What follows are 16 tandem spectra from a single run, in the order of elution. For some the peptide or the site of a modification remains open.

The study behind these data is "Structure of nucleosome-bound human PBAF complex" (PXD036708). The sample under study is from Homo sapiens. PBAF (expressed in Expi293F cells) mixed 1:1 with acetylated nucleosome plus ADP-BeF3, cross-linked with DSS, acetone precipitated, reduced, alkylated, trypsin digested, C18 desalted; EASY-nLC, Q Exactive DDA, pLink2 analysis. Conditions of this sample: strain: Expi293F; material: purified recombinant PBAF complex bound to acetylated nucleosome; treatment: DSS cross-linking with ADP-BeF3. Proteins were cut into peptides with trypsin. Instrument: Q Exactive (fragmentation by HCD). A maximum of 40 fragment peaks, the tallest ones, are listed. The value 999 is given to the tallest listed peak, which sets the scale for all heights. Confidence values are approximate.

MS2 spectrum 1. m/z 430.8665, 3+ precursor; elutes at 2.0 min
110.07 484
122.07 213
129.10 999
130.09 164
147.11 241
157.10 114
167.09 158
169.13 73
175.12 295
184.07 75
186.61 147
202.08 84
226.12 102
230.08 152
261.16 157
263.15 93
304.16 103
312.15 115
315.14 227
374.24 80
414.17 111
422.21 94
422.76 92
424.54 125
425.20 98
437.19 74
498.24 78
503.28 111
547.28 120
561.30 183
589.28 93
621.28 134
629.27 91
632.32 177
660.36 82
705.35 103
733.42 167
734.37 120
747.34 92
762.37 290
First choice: (cam)-HNQLQDGHER, probability 30%; alternatively H(cam)NQLQDGHER, probability 10%
Interpreted peaks (first sequence):
mz,ion
175.12,y1
304.16,y2
498.24,y4
437.19,b3
167.09,a1
425.20,parent-NH3^3
110.07,H immonium

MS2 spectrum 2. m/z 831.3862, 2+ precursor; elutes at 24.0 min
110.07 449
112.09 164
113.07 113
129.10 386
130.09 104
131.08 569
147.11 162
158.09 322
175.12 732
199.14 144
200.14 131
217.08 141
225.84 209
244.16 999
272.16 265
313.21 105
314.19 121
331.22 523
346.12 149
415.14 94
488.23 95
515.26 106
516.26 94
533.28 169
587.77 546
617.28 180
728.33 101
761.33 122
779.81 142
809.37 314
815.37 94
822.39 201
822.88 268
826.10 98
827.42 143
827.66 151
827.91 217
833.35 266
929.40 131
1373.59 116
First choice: (cam)-TLTDEVNSPDSDRR, probability 35%
Interpreted peaks:
mz,ion
175.12,y1
331.22,y2
533.28,y4
587.77,y10^2
272.16,b2
488.23,b4
617.28,b5
158.09,y1-NH3
313.21,y2-H2O
314.19,y2-NH3
515.26,y4-H2O
516.26,y4-NH3
728.33,y6-NH3
815.37,y7-NH3
929.40,y8-NH3
1373.59,y12-NH3
131.08,a1
244.16,a2
822.39,parent-H2O^2
822.88,parent-NH3^2
217.08,internal-TD
346.12,internal-TDE
415.14,internal-PDSD
112.09,R-NH3 immonium

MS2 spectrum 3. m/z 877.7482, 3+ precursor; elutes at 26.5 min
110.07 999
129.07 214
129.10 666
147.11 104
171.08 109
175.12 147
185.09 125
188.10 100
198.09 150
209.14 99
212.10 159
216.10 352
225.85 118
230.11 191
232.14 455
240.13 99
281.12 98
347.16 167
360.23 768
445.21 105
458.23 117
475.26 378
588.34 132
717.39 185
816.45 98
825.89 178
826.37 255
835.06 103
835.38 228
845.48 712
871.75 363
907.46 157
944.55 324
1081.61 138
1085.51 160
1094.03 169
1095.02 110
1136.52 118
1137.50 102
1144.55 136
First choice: GATNTSNGDTKENEMHVGSLLN(deam)GRK, probability 99%
Chemical formula: C105H175N35O42S | Explained intensity: 73%
Interpreted peaks:
mz,ion
147.11,y1
360.23,y3
475.26,y4
588.34,y5
845.48,y8
944.55,y9
1081.61,y10
907.46,y16^2
1094.03,y20^2
1144.55,y21^2
835.06,y23^3
129.07,b2
230.11,b3
445.21,b5
1136.52,b22^2
129.10,y1-H2O
458.23,y4-NH3
1085.51,y20-NH3^2
212.10,b3-H2O
871.75,parent-H2O^3
188.10,internal-TN-CO
198.09,internal-TN-H2O
216.10,internal-TN
110.07,H immonium

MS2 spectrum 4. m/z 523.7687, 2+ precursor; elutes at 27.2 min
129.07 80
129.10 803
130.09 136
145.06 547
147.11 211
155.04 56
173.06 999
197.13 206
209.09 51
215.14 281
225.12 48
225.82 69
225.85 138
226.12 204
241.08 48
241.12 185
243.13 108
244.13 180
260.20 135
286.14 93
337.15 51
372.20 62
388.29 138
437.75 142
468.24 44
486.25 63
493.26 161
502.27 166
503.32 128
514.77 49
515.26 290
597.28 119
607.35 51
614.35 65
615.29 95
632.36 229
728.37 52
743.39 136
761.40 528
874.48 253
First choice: (carb)-EIEEDKLK, probability 90%
Chemical formula: C44H75N11O18 | Explained intensity: 76%
Interpreted peaks:
mz,ion
147.11,y1
260.20,y2
388.29,y3
503.32,y4
632.36,y5
761.40,y6
874.48,y7
437.75,y7^2
173.06,b1
286.14,b2
129.10,y1-H2O
130.09,y1-NH3
614.35,y5-H2O
743.39,y6-H2O
372.20,y6-H2O^2
145.06,a1
514.77,parent-H2O^2
515.26,parent-NH3^2
215.14,internal-IE-CO
225.12,internal-IE-H2O
243.13,internal-IE
244.13,internal-DK
486.25,internal-EDKL

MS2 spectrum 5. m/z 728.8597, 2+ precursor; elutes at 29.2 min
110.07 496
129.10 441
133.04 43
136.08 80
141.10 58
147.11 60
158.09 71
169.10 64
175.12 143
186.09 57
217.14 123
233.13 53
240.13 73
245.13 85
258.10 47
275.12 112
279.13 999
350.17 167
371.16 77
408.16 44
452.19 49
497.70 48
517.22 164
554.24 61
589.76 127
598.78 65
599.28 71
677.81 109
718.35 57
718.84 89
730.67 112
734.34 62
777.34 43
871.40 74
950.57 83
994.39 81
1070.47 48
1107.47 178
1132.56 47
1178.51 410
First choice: MLVELHTQSQDR, probability 60%
Interpreted peaks:
mz,ion
175.12,y1
734.34,y6
871.40,y7
245.13,b2
158.09,y1-NH3
217.14,a2
110.07,H immonium

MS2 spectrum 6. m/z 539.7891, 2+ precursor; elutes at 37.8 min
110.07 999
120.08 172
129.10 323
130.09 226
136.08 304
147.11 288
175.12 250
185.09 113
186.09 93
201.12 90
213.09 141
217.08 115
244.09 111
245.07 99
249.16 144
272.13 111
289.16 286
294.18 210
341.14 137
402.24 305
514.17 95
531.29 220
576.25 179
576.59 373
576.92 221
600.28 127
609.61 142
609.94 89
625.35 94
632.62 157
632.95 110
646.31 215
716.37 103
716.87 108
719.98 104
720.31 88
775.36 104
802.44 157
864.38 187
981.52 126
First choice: PDQLYTTLK, probability 99%
Chemical formula: C49H79N11O16 | Explained intensity: 23%
Interpreted peaks:
mz,ion
147.11,y1
625.35,y5
981.52,y8
213.09,b2
341.14,b3
129.10,y1-H2O
130.09,y1-NH3
185.09,a2
136.08,Y immonium

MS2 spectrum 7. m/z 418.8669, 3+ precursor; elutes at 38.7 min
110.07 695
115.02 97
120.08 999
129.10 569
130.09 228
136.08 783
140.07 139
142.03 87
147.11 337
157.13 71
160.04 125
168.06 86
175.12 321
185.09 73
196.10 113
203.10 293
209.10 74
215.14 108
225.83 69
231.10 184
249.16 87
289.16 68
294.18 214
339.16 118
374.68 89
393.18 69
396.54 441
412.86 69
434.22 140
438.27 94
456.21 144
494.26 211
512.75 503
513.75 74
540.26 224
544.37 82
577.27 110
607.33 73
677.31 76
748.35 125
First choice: TELYAHFMSR, probability 99%
Chemical formula: C56H83N15O16S | Explained intensity: 57%
Interpreted peaks:
mz,ion
175.12,y1
540.26,y4
677.31,y5
339.16,y5^2
748.35,y6
374.68,y6^2
456.21,y7^2
512.75,y8^2
577.27,y9^2
231.10,b2
203.10,a2
412.86,parent-H2O^3
209.10,internal-AH
110.07,H immonium
120.08,F immonium
136.08,Y immonium

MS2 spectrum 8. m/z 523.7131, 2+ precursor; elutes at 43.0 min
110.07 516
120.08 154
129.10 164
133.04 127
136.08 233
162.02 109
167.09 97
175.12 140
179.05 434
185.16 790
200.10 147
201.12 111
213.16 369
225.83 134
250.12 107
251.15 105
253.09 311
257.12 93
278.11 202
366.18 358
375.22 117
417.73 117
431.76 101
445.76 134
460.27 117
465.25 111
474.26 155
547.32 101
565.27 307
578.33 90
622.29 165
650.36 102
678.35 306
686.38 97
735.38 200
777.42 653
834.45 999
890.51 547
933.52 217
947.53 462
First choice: not identified

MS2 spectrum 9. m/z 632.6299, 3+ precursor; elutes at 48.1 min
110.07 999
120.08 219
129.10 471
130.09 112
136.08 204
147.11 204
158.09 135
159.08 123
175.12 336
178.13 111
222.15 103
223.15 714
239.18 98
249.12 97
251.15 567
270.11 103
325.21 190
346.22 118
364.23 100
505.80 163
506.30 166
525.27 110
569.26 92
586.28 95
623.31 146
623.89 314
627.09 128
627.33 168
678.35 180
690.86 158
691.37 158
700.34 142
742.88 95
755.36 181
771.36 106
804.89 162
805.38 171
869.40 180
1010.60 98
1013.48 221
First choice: ASEVEEILDGNDEK(cam)YK, probability 15%; alternatively ASEVEEILDGNDE(cam)KYK, probability 5%; alternatively ASEVEE(cam)ILDGNDEKYK, probability 5%; alternatively ASEVE(cam)EILDGNDEKYK, probability 5%
Interpreted peaks (first sequence):
mz,ion
147.11,y1
755.36,y12^2
804.89,y13^2
869.40,y14^2
159.08,b2
129.10,y1-H2O
130.09,y1-NH3
270.11,b3-H2O
136.08,Y immonium

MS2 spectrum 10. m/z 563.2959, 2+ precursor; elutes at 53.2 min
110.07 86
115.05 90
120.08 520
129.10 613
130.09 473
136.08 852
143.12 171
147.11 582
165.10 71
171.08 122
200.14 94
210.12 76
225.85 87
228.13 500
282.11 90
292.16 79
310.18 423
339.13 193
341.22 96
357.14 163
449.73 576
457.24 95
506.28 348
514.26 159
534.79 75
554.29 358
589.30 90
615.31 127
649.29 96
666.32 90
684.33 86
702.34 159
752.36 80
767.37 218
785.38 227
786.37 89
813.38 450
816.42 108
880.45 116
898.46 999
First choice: GGILT(-h2o)STGFYK, probability 75%; alternatively GGILTS(-h2o)TGFYK, probability 15%
Interpreted peaks (first sequence):
mz,ion
147.11,y1
310.18,y2
457.24,y3
514.26,y4
615.31,y5
702.34,y6
785.38,y7
898.46,y8
449.73,y8^2
506.28,y9^2
534.79,y10^2
115.05,b2
228.13,b3
341.22,b4
816.42,b9
129.10,y1-H2O
130.09,y1-NH3
292.16,y2-H2O
684.33,y6-H2O
767.37,y7-H2O
880.45,y8-H2O
210.12,b3-H2O
200.14,a3
554.29,parent-H2O^2
171.08,internal-T(-h2o)S
120.08,F immonium
136.08,Y immonium

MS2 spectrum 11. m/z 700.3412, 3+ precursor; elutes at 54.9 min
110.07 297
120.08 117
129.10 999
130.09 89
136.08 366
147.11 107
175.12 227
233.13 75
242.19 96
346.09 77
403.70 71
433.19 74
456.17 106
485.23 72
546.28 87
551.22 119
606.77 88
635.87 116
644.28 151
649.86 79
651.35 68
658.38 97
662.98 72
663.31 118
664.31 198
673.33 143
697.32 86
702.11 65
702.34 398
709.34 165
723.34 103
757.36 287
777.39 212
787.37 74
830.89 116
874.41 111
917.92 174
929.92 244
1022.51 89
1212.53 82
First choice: IKN(deam)NDYQSIEELKDNFK, probability 35%; alternatively IKNN(deam)DYQSIEELKDNFK, probability 30%; alternatively IKNNDYQ(deam)SIEELKDNFK, probability 5%
Interpreted peaks (first sequence):
mz,ion
147.11,y1
651.35,y5
1022.51,y8
242.19,b2
129.10,y1-H2O
130.09,y1-NH3
120.08,F immonium
136.08,Y immonium

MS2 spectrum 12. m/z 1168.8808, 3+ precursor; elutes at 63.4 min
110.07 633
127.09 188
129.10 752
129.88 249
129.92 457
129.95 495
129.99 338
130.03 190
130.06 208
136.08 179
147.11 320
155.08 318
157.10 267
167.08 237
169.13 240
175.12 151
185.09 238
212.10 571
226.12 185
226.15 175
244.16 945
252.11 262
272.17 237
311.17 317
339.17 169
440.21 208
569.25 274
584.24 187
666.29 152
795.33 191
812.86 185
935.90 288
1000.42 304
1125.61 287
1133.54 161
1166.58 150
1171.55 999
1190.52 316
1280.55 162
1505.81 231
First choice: GH(cam)REEEQEDLTKDMDEPSPVPNVEEVTLPK, probability 20%; alternatively (cam)-GHREEEQEDLTKDMDEPSPVPNVEEVTLPK, probability 10%
Interpreted peaks (first sequence):
mz,ion
147.11,y1
244.16,y2
1125.61,y10
1505.81,y14
252.11,b2
666.29,b5
795.33,b6
584.24,b9^2
1280.55,b10
812.86,b13^2
935.90,b15^2
1000.42,b16^2
1190.52,b20^2
129.10,y1-H2O
226.15,y2-H2O
311.17,internal-VPN
440.21,internal-PNVE
569.25,internal-PNVEE
110.07,H immonium

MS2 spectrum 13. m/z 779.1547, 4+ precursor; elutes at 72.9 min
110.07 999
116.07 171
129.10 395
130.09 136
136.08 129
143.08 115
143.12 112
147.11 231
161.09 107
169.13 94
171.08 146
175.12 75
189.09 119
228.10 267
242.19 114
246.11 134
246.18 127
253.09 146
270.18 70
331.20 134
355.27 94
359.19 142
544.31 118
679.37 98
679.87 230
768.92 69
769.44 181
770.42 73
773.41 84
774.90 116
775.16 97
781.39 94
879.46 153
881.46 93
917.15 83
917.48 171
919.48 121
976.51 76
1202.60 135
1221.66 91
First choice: STGLILDSGATHTTAIPVHDGYVLQQGIVK and a sodium ion in place of a proton (+21.982 Da), position not fixed by the fragments, probability 40%
Interpreted peaks:
mz,ion
147.11,y1
246.18,y2
881.46,y25^3
189.09,b2
246.11,b3
359.19,b4
781.39,b16^2
879.46,b18^2
129.10,y1-H2O
130.09,y1-NH3
544.31,y10-NH3^2
171.08,b2-H2O
228.10,b3-H2O
161.09,a2
331.20,a4
774.90,parent-NH3^4
253.09,internal-HD
270.18,internal-GIV
110.07,H immonium
136.08,Y immonium
775.16,parent-NH3^4 M+1

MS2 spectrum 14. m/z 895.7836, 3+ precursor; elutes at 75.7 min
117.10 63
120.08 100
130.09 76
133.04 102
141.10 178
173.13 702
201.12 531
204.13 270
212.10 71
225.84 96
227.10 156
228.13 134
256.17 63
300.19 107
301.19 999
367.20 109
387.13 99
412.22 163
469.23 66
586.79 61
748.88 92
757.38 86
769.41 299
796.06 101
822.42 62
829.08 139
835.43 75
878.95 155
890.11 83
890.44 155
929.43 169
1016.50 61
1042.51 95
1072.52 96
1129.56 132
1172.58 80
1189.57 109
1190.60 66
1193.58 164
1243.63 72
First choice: unknown

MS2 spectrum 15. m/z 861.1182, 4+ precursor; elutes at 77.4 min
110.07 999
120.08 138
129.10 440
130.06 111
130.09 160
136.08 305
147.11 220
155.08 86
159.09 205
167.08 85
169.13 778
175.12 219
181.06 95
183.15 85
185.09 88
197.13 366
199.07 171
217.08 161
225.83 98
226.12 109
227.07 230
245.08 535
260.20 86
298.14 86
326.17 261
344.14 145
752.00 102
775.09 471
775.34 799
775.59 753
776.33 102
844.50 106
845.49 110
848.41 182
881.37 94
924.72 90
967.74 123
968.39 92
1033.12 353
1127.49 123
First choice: EDVPVEMSNGEPGC(cam)HYFEQLHYNDM(ox)WLK isolated at M+1, probability 70%; alternatively EDVPVEMSNGEP(ox)GC(cam)HYFEQLHYNDMWLK isolated at M+1, probability 5%; alternatively EDVPVEMSN(deam)GEPGC(cam)HYFEQLHYNDM(ox)WLK, probability 5%
Interpreted peaks (first sequence):
mz,ion
147.11,y1
260.20,y2
1127.49,y17^2
752.00,y17^3
924.72,y22^3
967.74,y23^3
1033.12,y25^3
775.09,y25^4
245.08,b2
344.14,b3
129.10,y1-H2O
130.09,y1-NH3
227.07,b2-H2O
217.08,a2
155.08,internal-PG
169.13,internal-VP-CO
197.13,internal-VP
326.17,internal-PVE
110.07,H immonium
120.08,F immonium
136.08,Y immonium
159.09,W immonium
775.34,y25^4 M+1
775.59,y25^4 M+2

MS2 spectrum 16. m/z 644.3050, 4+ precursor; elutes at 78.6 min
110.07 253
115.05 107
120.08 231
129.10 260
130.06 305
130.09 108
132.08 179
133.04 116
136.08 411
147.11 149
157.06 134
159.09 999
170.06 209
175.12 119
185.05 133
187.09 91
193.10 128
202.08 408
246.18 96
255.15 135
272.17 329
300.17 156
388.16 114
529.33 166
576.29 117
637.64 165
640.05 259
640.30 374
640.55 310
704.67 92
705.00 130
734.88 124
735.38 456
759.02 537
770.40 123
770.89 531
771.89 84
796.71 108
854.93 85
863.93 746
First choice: WLYGC(cam)WFYRPNETFH(cam)LATR, probability 30%; alternatively WLYGC(cam)WFYRPNE(cam)TFHLATR, probability 10%
Interpreted peaks (first sequence):
mz,ion
175.12,y1
854.93,y13^2
704.67,y16^3
759.02,y17^3
796.71,y18^3
300.17,b2
272.17,a2
640.05,parent-NH3^4
110.07,H immonium
120.08,F immonium
133.04,C(cam) immonium
136.08,Y immonium
159.09,W immonium
640.30,parent-NH3^4 M+1
640.55,parent-NH3^4 M+2